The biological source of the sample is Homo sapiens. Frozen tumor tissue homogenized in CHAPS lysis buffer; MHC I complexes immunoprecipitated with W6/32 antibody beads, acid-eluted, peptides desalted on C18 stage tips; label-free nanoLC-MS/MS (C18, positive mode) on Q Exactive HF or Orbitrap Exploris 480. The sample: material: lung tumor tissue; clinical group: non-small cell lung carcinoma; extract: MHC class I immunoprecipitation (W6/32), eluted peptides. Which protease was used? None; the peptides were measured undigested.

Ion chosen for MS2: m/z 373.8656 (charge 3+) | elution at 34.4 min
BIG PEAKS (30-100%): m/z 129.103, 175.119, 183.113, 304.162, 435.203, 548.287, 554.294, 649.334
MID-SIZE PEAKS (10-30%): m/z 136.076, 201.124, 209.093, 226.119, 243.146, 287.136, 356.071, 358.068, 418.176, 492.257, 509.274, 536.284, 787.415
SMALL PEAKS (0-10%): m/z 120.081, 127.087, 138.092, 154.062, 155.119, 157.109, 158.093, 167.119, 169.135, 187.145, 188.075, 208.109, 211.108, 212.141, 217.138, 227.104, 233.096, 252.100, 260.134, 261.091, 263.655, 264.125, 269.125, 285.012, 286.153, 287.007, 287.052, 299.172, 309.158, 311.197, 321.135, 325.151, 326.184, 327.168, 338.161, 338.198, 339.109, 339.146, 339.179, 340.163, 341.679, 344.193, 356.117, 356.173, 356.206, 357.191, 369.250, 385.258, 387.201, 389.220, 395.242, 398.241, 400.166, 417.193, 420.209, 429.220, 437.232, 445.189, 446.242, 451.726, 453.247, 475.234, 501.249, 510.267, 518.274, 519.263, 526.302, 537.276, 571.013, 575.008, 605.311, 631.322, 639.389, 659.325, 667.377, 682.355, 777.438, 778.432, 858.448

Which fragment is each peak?
157.109 (y1-18), 158.093 (y1-17), 175.119 (y1), 201.124 (a2), 211.108 (b2-18), 233.096 (ME-28 internal), 243.146 (NK internal), 261.091 (ME internal), 286.153 (y2-18), 287.136 (y2-17), 304.162 (y2), 325.151 (b3-18), 326.184 (NKT-18 internal), 344.193 (NKT internal), 389.220 (y6^2), 417.193 (y3-18), 418.176 (y3-17), 435.203 (y3), 437.232 (y7-18^2), 446.242 (y7^2), 453.247 (b4-18), 548.287 (y4), 554.294 (b5-18), 631.322 (y5-18), 649.334 (y5), 667.377 (b6-18), 777.438 (y6)

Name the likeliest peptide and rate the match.
EVNKTLMER (prob. 99%)

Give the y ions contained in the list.
y1, y2, y3, y4, y5, y6 and y7.

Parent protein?
T-complex protein 11-like protein 2 (TCP11L2, Q8N4U5), residues 399 to 407.

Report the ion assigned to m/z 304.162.
Assignment for m/z 304.162: y2, i.e. the last 2 residues (ER), charge 1+.

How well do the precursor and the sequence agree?
The error is -0.4 ppm, given a calculated m/z of 373.8657.